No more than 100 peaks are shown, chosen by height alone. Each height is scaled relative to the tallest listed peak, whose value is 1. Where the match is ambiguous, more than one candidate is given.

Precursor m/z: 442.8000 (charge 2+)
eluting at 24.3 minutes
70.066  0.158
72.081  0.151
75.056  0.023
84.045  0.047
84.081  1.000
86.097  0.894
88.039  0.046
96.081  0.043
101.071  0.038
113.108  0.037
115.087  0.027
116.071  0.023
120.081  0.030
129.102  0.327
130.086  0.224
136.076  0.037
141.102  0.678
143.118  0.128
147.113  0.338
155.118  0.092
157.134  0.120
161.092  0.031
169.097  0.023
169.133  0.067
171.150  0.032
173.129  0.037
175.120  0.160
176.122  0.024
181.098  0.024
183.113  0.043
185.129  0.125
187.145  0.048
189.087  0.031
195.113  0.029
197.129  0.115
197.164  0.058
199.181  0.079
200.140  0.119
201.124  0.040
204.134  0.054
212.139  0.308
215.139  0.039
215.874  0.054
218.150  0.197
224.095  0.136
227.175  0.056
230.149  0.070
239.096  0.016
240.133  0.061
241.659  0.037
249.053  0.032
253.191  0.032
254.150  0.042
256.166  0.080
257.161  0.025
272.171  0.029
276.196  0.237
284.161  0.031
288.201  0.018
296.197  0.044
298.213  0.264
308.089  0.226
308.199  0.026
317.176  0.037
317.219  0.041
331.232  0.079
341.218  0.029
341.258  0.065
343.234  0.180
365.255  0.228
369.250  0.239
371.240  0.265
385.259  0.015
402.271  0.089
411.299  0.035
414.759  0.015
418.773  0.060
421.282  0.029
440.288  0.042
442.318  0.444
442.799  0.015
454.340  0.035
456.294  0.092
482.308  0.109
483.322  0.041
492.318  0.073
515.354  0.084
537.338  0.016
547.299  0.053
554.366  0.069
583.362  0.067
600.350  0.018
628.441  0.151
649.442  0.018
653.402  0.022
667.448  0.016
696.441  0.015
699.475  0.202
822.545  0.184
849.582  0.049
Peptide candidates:
1) [+57.0215]-KALLALAK 90%
Modifications: carbamidomethylation on the N-terminus
Elemental formula: C41H77N11O10
Mass error: -0.0 ppm
Matched intensity: 42%
Bonds covered: 7 of 7
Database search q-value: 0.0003
Species: Mus musculus
Observed mass: 883.585 Da
Order taken from the database: none
Peak annotations: Imm-K-NH3 (84.081), Imm-L/I (86.097), y1-H2O (129.102), y1-NH3 (130.086), y1 (147.113), y2-H2O (200.140), y2-NH3 (201.124), y2 (218.150), b2-NH3 (240.133), int ALA (256.166), b2 (257.161), int ALL (298.213), y3 (331.232), int ALLA (369.250), y4 (402.271), int LLAL (411.299), p²⁺ (442.799), y5 (515.354), b5-NH3 (537.338), b5 (554.366), y6 (628.441), b6-H2O (649.442), b6 (667.448), y7 (699.475)

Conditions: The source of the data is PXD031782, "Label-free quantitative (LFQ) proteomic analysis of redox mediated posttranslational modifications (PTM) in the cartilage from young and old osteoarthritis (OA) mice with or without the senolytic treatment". Species sampled: Mus musculus. Sample details: strain: C57BL/6; material: knee joint cartilage; health: osteoarthritis (anterior cruciate ligament transection). Digestion was done with trypsin. Recorded on Q Exactive HF.